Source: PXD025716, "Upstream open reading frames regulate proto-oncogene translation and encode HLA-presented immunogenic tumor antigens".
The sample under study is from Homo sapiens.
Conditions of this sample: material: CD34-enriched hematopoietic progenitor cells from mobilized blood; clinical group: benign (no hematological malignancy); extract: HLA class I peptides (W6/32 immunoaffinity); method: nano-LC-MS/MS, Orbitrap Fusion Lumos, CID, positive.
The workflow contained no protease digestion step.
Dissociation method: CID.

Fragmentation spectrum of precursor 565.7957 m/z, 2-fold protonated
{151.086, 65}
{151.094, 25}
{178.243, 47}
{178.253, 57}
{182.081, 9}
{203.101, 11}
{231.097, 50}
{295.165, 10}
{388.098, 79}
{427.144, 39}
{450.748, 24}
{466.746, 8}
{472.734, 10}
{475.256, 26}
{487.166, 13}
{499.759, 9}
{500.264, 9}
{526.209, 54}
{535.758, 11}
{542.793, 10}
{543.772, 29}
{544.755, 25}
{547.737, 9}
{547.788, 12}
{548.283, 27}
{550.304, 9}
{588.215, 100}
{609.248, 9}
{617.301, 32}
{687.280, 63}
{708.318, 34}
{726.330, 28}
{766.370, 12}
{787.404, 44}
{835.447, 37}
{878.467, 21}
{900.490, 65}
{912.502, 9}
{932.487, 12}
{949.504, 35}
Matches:
#1 TEIGIHLNAY [0.99]
Monoisotopic mass: 1129.5768 Da; Cleavages seen: 5 of 9; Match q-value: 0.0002; From protein: Interferon-induced GTP-binding protein Mx2 (MX2, P20592); Taxon: Homo sapiens; Residues whose order the peaks leave open: T1-E2, G4-I5, H6-N8
Peak identities: {"182.081": "y1", "203.101": "a2", "231.097": "b2", "450.748": "y8^2+", "466.746": "b9-NH3^2+", "475.256": "b9^2+", "617.301": "y5", "787.404": "y7", "878.467": "b8", "900.490": "y8", "932.487": "b9-NH3", "949.504": "b9"}